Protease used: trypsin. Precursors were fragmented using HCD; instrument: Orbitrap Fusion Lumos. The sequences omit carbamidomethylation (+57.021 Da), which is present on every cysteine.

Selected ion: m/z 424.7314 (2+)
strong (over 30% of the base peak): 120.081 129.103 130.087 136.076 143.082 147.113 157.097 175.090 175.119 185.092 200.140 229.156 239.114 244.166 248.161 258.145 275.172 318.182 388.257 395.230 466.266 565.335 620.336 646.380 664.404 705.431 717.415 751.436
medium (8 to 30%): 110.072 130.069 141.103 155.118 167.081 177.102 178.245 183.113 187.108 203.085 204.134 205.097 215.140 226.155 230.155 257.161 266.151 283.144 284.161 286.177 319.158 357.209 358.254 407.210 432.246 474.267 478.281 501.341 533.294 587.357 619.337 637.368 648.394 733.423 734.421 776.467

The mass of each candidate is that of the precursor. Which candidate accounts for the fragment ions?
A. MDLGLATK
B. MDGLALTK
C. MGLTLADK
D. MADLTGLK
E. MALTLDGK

Answer: E
Matched b and y ion counts: 3 for A, 3 for B, 2 for C, 4 for D and 8 for E.

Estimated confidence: 99%
Assigned peaks: 129.103 = y1-H2O, 130.087 = y1-NH3, 147.113 = y1, 175.090 = a2, 187.108 = y2-NH3, 203.085 = b2, 204.134 = y2, 258.145 = y5-H2O²⁺, 319.158 = y3, 432.246 = y4, 533.294 = y5, 646.380 = y6, 717.415 = y7